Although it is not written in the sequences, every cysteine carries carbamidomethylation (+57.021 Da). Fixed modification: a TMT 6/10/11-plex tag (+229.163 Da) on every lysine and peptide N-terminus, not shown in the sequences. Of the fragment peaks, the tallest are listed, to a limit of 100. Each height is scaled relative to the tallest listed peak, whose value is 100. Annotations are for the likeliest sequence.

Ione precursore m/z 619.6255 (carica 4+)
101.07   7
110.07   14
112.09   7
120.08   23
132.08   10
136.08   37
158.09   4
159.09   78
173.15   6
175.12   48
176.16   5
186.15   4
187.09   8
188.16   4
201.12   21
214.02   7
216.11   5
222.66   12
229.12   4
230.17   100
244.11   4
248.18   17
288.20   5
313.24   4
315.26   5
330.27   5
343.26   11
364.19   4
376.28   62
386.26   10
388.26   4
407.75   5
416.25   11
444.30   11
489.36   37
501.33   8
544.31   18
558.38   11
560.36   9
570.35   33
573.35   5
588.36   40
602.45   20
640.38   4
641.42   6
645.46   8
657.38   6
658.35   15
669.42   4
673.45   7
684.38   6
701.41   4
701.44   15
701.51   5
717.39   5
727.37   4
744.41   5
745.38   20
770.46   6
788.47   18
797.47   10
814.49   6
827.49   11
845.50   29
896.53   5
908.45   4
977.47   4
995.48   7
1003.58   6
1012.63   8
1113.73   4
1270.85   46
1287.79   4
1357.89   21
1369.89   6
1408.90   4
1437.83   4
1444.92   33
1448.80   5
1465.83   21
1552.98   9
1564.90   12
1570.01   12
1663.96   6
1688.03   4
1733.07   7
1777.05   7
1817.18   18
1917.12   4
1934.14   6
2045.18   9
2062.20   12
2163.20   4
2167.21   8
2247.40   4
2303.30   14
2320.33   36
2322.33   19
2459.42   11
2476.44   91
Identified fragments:
mz,ion
159.09,W immonium
230.17,cleaved tag
315.26,a(1)
343.26,b(1)
376.28,y(1)
444.30,b(2)
489.36,y(2)
501.33,b(3)
560.36,a(4)
570.35,b(4)-H2O
588.36,b(4)
602.45,y(3)
657.38,int SPKD
669.42,int PKDV
673.45,a(5)
701.44,b(5)
701.51,y(4)
770.46,b(6)-H2O
788.47,b(6)
827.49,b(7)-H2O
845.50,b(7)
1270.85,y(7)
1357.89,y(8)
1444.92,y(9)
1688.03,y(11)
Best match: LTGSLSGWSSPKDVILK
Conf.: secure, 99%
Matched intensity: 44%
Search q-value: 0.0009
Protein: Aconitate hydratase, mitochondrial (ACO2, Q99798)
Order not fixed by the main ion series: P11-D13

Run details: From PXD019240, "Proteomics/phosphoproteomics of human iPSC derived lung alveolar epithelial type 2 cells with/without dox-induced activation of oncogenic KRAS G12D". organism=Homo sapiens. The proteins were cleaved with trypsin. The instrument was Q Exactive HF-X. Fragment peaks have been charge-reduced to 1+ wherever their charge could be determined.